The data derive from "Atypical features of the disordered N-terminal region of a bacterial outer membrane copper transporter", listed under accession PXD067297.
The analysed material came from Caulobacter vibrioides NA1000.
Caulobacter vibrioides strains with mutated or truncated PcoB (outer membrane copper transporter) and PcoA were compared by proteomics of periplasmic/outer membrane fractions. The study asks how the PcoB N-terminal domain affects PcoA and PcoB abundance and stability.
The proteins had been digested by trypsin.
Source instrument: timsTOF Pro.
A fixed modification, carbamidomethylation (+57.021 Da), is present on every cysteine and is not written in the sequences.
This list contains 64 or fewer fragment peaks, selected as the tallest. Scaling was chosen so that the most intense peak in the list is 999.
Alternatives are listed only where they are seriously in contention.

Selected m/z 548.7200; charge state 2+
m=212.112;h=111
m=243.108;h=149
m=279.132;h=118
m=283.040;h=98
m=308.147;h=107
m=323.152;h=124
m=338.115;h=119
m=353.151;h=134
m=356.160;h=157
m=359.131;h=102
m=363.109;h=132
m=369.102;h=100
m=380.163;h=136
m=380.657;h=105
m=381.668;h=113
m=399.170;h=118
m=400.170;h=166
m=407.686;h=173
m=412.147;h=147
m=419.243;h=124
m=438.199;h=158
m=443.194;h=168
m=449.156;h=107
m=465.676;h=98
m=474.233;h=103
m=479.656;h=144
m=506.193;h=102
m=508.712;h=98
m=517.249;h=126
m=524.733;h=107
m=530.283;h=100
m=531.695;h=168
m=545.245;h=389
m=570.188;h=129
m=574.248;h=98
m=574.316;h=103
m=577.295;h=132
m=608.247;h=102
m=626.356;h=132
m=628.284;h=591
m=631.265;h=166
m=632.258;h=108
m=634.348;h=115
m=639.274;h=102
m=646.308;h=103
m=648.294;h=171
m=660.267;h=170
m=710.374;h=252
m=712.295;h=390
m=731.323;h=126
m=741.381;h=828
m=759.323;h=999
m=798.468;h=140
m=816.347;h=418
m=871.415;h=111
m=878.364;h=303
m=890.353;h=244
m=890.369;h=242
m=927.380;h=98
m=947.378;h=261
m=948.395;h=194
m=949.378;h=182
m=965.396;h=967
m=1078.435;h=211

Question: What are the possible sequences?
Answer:
* MSAFHGQMGM: almost certain

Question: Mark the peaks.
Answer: b7+ (759.323), y9+ (965.396), y8+ (878.364), b9+ (947.378), b8+ (890.369), y6+ (660.267), b6+ (631.265), b7++ (380.163), y3+ (338.115), y4-NH3+ (449.156), b9-NH3++ (465.676), b5+ (574.248)

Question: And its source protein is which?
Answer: Probable glycine dehydrogenase (decarboxylating) subunit 2 (gcvPB, Q9A354), residues 352 to 361.

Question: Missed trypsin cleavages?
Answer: There are none.

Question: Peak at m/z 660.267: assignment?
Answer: m/z 660.267 is identified as y6+, representing the last 6 residues (HGQMGM), charge 1+.

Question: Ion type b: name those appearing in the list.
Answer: b5, b6, b7, b8 and b9.